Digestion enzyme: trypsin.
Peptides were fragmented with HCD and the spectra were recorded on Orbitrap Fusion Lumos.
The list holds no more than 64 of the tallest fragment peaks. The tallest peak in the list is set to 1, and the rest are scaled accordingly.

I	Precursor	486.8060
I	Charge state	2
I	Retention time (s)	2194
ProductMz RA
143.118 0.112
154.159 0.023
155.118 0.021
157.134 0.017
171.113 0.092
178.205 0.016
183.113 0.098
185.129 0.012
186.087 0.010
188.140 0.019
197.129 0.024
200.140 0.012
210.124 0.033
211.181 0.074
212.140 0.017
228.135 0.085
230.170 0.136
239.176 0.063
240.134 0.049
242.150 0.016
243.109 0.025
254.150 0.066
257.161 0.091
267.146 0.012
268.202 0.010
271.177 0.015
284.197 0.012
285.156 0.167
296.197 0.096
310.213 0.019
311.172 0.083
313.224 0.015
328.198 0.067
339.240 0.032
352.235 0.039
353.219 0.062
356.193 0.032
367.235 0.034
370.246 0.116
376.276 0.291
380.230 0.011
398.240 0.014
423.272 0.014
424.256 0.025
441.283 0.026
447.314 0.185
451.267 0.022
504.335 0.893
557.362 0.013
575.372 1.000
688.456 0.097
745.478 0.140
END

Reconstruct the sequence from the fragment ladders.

Precursor m/z = 486.8060, charge = 2+, neutral mass = 971.597 Da.

The y-ion series, read from the C-terminus, with a start of 19.018 (water plus a proton):
y1 376.276: +357.258 = K(+229.16)
y2 447.314: +71.038 = A
y3 504.335: +57.021 = G
y4 575.372: +71.037 = A
y5 688.456: +113.084 = L/I
y6 745.478: +57.022 = G
From the last y ion to the whole peptide (MH+): 227.13 = maybe A + R, or L/I + N, or Q + V; order not shown

b-ion ladder, read starting at the N-terminus, from a single proton (1.007):
b(n) 228.135: +227.128 = maybe A + R, or L/I + N, or Q + V; order not shown
b(n) 285.156: +57.021 = G
b(n) 398.240: +113.084 = L/I

The steps fix [227.128]GLAGAK[+229.1629], where a mass stands for residues that they leave open. I and L are not distinguished.

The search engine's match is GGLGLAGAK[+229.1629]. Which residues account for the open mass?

- GGL: calculated 227.127, observed 227.128
Total: 971.597 Da calculated, 971.597 Da from the precursor.

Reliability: 0.99
Annotated peaks: y_1 +K[+229.1629] 376.276 | y_2 +A 447.314 | y_3 +G 504.335 | y_4 +A 575.372 | y_5 +L 688.456 | y_6 +G 745.478 | b_3 +GGL 228.135 | b_4 +G 285.156 | b_5 +L 398.240 | y_4-H2O 557.362 | b_3-H2O 210.124 | b_4-H2O 267.146 | b_5-H2O 380.230 | b_6-H2O 451.267 | a_3 200.140 | a_4 257.161 | a_5 370.246 | int(GL-CO) 143.118 | int(LA-CO) 157.134 | int(GL) 171.113 | int(LA) 185.129 | int(GLA) 242.150 | int(LGL) 284.197 | intact tag 230.170